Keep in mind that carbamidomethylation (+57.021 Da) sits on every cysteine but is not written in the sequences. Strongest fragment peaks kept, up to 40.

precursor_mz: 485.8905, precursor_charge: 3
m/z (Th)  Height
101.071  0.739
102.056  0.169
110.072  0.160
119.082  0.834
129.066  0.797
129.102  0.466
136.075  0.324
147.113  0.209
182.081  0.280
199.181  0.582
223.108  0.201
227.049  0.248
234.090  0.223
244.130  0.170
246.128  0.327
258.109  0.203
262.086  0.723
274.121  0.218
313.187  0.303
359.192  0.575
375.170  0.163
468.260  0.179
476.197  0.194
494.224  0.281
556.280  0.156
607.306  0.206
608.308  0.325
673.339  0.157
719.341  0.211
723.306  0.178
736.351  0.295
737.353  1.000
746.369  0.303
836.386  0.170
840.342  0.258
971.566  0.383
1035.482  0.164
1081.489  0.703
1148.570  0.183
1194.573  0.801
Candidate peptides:
- TCLLQNDHDPS(fo)K - tentative
Precursor neutral mass: 1454.650 Da
Peak labels: y1 at 147.113, y3 at 359.192, y7 at 840.342, y9 at 1081.489, y10 at 1194.573, b2 at 262.086, b3 at 375.170, y1-H2O at 129.102, y2-H2O at 244.130, y8-NH3 2+ at 476.197, a2 at 234.090, Imm-Q at 101.071, Imm-H at 110.072

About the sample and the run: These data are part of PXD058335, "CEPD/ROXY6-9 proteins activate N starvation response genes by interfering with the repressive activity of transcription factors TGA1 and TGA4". The sample was prepared from Arabidopsis thaliana. Proximity labeling (TurboID) was used to identify proteins near the glutaredoxin-like protein ROXY9/CEPD in Arabidopsis roots, to understand how CEPDs activate nitrogen starvation response genes through TGA1/TGA4 transcription factors. Roots from UBQ10:HA2-TurboID-ROXY9 lines (cepd quadruple mutant background) and a UBQ10:HA2-TurboID control line, grown under full-nutrition or full-to-low nitrogen transfer regimes, were biotin-labeled in 4 independent experiments. Recorded for this sample: strain: Col-0; material: root; treatment: biotin 150 µM, 1 h; extract: streptavidin pull-down of biotinylated proteins. The peptides result from digestion with trypsin. Acquisition instrument: Q Exactive HF. Processing: isotope clusters collapsed and converted to charge 1; other peaks left as measured.